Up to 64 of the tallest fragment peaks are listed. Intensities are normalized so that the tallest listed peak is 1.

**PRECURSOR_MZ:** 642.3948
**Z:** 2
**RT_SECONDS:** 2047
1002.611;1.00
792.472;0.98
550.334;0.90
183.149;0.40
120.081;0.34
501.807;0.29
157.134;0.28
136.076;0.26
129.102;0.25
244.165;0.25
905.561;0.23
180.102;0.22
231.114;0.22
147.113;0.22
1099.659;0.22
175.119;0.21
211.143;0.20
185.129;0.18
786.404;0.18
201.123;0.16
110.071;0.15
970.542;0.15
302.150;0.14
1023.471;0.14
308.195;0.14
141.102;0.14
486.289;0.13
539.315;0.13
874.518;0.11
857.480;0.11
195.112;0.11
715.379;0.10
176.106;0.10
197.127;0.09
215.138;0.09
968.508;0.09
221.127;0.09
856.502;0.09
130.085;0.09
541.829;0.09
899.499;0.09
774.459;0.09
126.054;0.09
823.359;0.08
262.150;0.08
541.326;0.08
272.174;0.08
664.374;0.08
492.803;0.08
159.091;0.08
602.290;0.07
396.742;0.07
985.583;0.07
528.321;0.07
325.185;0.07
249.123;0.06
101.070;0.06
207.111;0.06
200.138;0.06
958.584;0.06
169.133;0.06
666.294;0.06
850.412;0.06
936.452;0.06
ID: ALPPLPRPPTPK
Confidence: confident
Modified residues: none
Formula: C61H102N16O14
Precursor mass error: -0.9 ppm
Share of listed intensity explained: 58%
Backbone bonds with an ion: 7 of 11
Residues whose order the peaks leave open: A1-L2, P6-R7, P8-T10
Peak labels: y1 147.113, y2 244.165, y5 539.315, y7 792.472, y7(2+) 396.742, y8 905.561, y9 1002.611, y9(2+) 501.807, y10 1099.659, y10(2+) 550.334, b2 185.129, y1-H2O 129.102, y1-NH3 130.085, y7-H2O 774.459, y9-NH3 985.583, y9-H2O(2+) 492.803, y10-H2O(2+) 541.326, a2 157.134, LP-CO internal 183.149, PP internal 195.112, LP internal 211.143, LPP internal 308.195, y10-H2O(2+)+i 541.829

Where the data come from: The sample: run type: standard. Fragmentation by HCD. The peptides are synthetic standards.